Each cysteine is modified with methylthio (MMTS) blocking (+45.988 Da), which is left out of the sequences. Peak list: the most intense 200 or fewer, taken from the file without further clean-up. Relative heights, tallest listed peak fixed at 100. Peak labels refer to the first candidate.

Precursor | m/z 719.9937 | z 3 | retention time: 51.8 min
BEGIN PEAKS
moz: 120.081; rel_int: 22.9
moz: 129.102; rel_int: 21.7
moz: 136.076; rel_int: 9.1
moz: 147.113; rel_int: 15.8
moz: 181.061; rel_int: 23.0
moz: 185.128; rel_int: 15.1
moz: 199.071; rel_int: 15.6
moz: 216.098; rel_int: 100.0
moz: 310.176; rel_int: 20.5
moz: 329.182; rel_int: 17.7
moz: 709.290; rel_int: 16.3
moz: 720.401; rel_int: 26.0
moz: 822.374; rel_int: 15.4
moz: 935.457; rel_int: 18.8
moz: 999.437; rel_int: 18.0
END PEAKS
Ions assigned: 129.102: y(1)-H2O | 136.076: imm Y | 147.113: y(1) | 185.128: int. LA | 199.071: b(2)-NH3 | 216.098: b(2) | 310.176: y(2) | 329.182: b(3) | 999.437: y(8)
Best hit: SQLALSGDYSHCANQNIYK
How sure: 90%
Lower-ranked matches: n/a
Precursor error: -1.2 ppm
Matched intensity: 66%
Cleavages seen: 5 of 18
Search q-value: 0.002
Taxon: Caenorhabditis elegans
Observed mass: 2156.959 Da

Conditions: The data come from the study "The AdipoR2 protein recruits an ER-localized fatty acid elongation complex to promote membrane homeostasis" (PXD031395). Species in the dataset: Caenorhabditis elegans and Homo sapiens. Proteolysis was carried out with trypsin. How were the ions fragmented? By HCD.